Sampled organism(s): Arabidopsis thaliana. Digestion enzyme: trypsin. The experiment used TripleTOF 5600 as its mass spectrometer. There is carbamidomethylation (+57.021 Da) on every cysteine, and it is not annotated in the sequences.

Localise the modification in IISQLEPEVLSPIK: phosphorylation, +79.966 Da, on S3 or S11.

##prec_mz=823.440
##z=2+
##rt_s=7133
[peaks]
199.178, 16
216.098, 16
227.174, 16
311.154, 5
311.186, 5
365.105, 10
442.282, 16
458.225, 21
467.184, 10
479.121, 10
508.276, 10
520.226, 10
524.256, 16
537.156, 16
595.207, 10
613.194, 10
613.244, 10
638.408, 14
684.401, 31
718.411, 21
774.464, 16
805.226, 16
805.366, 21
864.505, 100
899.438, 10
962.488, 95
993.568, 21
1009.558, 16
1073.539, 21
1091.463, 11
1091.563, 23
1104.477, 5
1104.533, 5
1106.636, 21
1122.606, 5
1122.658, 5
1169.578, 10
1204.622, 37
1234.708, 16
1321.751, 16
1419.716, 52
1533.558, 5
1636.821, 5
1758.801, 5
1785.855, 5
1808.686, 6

Assigned site S11: IISQLEPEVLS(+79.97)PIK. Ion(s) b6 at 684.401, y8 at 962.488 and y10 at 1204.622: match for S11, no match for S3.

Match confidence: confident
Peaks accounted for:
864.505  y8-H3PO4
962.488  y8
1419.716  y12
1204.622  y10
684.401  b6
458.225  internal SQLE
993.568  y9-H3PO4
1073.539  y9-H2O
1106.636  y10-H3PO4
199.178  a2
216.098  internal SQ
227.174  b2
524.256  y4
774.464  precursor-H3PO4 2+
1009.558  b9
1234.708  y11-H3PO4
1321.751  y12-H3PO4
1122.658  b10